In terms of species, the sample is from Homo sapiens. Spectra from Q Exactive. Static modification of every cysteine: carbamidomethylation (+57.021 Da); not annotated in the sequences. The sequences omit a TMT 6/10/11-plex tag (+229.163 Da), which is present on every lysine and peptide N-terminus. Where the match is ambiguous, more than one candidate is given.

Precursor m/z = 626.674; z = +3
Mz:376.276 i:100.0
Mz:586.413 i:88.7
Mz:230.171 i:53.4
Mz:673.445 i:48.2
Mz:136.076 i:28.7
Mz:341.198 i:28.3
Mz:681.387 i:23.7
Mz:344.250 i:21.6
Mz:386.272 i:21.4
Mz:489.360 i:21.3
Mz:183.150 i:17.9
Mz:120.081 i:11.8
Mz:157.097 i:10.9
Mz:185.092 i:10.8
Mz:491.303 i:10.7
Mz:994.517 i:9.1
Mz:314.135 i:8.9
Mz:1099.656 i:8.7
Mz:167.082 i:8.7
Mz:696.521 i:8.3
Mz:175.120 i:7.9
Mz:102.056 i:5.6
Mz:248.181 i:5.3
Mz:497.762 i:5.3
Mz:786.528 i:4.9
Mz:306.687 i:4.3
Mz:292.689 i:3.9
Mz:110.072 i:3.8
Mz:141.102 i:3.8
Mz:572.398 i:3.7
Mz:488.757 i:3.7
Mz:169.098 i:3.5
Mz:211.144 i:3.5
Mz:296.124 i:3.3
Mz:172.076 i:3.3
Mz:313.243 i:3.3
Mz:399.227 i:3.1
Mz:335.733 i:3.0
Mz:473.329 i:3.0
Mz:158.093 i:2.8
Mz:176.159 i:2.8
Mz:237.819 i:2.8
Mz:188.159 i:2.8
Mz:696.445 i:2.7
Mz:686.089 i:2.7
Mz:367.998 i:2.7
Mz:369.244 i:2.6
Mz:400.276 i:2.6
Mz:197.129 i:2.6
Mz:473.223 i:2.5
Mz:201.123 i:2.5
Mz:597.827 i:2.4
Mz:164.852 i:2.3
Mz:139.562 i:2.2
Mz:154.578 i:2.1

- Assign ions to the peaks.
  y1 +K = 376.276; y2 +I = 489.360; y3 +P = 586.413; y4 +S = 673.445; y5 +I = 786.528; y8 +PSE = 1099.656; b1 +R = 386.272; b3^2 +PE = 306.687; b4-98 = 681.387; b4-98^2 = 341.198; b6-18^2 = 473.223; b7-98 = 994.517; b7-98^2 = 497.762; int PS-28 = 157.097; int PS-18 = 167.082; int PI-28 = 183.150; int PS = 185.092; int IS = 201.123; int PI = 211.144; int PSE-18 = 296.124; int PSE = 314.135; immonium E = 102.056; intact tag = 230.171

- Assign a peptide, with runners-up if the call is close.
  #1 RPES[Phospho]PSEISPIK [confident, 99%]

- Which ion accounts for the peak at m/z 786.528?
  At m/z 786.528 the ion is y5, which denotes the last 5 residues (ISPIK), charge 1+.